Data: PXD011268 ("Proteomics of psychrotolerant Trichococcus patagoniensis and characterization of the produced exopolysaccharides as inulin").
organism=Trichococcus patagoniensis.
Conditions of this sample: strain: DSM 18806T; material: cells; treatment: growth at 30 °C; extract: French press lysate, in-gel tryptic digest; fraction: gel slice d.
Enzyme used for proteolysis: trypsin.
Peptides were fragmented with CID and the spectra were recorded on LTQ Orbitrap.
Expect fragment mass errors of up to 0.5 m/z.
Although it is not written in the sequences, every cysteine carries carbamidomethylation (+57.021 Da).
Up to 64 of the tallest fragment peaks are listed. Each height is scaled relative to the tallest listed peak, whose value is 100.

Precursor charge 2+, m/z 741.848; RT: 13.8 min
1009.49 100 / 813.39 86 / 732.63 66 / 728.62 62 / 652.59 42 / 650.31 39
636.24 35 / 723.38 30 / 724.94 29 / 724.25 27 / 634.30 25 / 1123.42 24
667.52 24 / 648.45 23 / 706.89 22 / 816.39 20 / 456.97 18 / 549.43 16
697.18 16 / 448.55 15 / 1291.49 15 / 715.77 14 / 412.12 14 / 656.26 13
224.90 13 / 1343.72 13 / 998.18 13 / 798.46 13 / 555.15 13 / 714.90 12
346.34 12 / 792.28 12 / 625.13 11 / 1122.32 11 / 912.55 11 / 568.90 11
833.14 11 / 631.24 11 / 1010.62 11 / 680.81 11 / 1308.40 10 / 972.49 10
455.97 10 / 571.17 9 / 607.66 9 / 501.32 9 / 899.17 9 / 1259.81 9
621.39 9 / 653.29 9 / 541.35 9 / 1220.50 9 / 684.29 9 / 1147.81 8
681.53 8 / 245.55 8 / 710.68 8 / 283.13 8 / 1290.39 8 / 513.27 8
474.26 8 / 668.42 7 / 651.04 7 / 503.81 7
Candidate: STGNNPVYTTSGER - high, 99%
Matched intensity: 40% | Protein match: General stress protein 13 (C8U37_112117, A0A2T5IJ48) | Location: 127-140 | Taxon: Trichococcus patagoniensis | Observed mass: 1481.681 Da | Order not shown by the fragments: S1-N4, T10-S11, G12-E13
Assignments:
549.43 → y(5)
650.31 → y(6)
813.39 → y(7)
912.55 → y(8)
1009.49 → y(9)
1123.42 → y(10)
474.26 → b(5)
571.17 → b(6)
1122.32 → b(11)
1308.40 → b(13)
1220.50 → y(11)-NH3
653.29 → b(7)-NH3
816.39 → b(8)-NH3
1290.39 → b(13)-H2O
1291.49 → b(13)-NH3
456.97 → y(8) 2+ or b(5)-NH3
732.63 → parent-H2O 2+
1010.62 → y(9) M+1